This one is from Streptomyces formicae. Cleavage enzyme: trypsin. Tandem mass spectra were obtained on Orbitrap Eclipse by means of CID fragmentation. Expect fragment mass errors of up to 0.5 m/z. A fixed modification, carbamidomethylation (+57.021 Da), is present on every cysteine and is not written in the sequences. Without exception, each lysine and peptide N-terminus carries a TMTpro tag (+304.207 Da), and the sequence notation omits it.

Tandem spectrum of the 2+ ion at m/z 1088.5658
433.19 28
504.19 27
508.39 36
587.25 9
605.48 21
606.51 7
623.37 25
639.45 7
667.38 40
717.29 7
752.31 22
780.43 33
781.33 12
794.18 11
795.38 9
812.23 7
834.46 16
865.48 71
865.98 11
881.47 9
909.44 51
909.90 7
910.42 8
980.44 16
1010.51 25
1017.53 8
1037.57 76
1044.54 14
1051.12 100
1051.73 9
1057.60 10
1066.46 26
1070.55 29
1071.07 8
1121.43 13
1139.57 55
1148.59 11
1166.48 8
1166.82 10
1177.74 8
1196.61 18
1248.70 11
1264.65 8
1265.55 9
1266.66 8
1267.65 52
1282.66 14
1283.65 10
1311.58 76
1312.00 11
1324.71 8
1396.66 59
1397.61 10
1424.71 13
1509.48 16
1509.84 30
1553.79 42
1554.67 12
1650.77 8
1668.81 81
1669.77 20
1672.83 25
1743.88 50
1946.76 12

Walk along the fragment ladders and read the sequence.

Neutral precursor mass: 2175.117 Da, from m/z 1088.5658 at charge 2+.

We read the y series from the C-terminus, starting from water plus a proton (19.018):
y2 508.39: +489.37 = a gap consistent with G + K(+304.21)
y3 623.37: +114.98 = D
y4 752.31: +128.94 = E
y5 865.48: +113.17 = L/I
y6 980.44: +114.96 = D
y7 1037.57: +57.13 = G
y8 1166.48: +128.91 = E
y9 1267.65: +101.17 = T
y10 1396.66: +129.01 = E
y11 1509.84: +113.18 = L/I
y12 1672.83: +162.99 = Y
y13 1743.88: +71.05 = A
Gap from the last y ion to MH+: 432.24 = Q with the terminal +304.21

We read the b series from the N-terminus, starting from a proton (1.007):
b1 433.19: +432.18 = Q with the terminal +304.21
b2 504.19: +71.00 = A
b3 667.38: +163.19 = Y
b4 780.43: +113.05 = L/I
b5 909.44: +129.01 = E
b6 1010.51: +101.07 = T
b7 1139.57: +129.06 = E
b8 1196.61: +57.04 = G
b9 1311.58: +114.97 = D
b10 1424.71: +113.13 = L/I
b11 1553.79: +129.08 = E
b12 1668.81: +115.02 = D
Interval from the last b ion to the full peptide (MH+ less H2O): 489.30 = a gap consistent with G + K(+304.21)

That gives QAYLETEGDLED[489.37 Da]; these steps do not settle the rest. Each L may be isoleucine.

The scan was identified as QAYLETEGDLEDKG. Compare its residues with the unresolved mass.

K[TMTpro]G weighs 489.324, for the gap of 489.37.
Peptide mass: 2175.119 Da (calculated).

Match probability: 0.99
Fragment assignments:
- b13 2+, 1051.12
- b12, 1668.81
- y7, 1037.57
- b9, 1311.58
- y5, 865.48
- y10, 1396.66
- b7, 1139.57
- y9, 1267.65
- b5, 909.44
- y13, 1743.88
- b11, 1553.79
- b3, 667.38
- y2, 508.39
- b4, 780.43
- y11, 1509.84
- b1, 433.19
- b2, 504.19
- y12, 1672.83
- y3, 623.37
- b6, 1010.51
- y4, 752.31
- b12 iso1, 1669.77
- b8, 1196.61
- y6, 980.44
- b10, 1424.71
- b4 iso1, 781.33
- b11 iso1, 1554.67
- y8-H2O, 1148.59
- y10 iso1, 1397.61
- a5, 881.47
- y8, 1166.48
- b12-H2O, 1650.77
- a3, 639.45